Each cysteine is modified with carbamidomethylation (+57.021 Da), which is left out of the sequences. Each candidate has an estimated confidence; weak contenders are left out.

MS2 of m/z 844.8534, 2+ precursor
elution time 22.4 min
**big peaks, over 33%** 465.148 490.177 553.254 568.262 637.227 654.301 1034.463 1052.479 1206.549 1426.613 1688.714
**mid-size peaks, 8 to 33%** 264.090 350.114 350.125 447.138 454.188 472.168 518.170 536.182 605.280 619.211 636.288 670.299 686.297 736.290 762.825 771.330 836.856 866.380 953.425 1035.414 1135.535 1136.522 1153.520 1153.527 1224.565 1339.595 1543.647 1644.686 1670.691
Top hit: MNAHVTPDSVTADSDE [secure, 99%]
Elemental formula: C67H105N19O30S; Intensity explained: 76%; Bond coverage: 11 of 15; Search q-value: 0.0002; From protein: Thiazole synthase (thiG, B8GWN0); Species: Caulobacter vibrioides; Precursor neutral mass: 1687.692 Da
What each peak is: 465.148 y4; 536.182 y5; 637.227 y6; 736.290 y7; 1035.414 y10; 454.188 b4; 553.254 b5; 654.301 b6; 866.380 b8; 953.425 b9; 1052.479 b10; 1153.527 b11; 1224.565 b12; 1339.595 b13; 670.299 b13²⁺; 1426.613 b14; 771.330 b15²⁺; 447.138 y4-H2O; 518.170 y5-H2O; 619.211 y6-H2O; 636.288 b6-H2O; 1034.463 b10-H2O; 568.262 b11-H2O²⁺; 1206.549 b12-H2O; 762.825 b15-NH3²⁺; 1688.714 precursor

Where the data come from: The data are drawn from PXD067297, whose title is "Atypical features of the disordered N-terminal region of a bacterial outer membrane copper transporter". The biological source of the sample is Caulobacter vibrioides NA1000. Conditions of this sample: strain: NA1000; medium: PYE. Cleavage enzyme: trypsin. Note that the instrument was timsTOF Pro.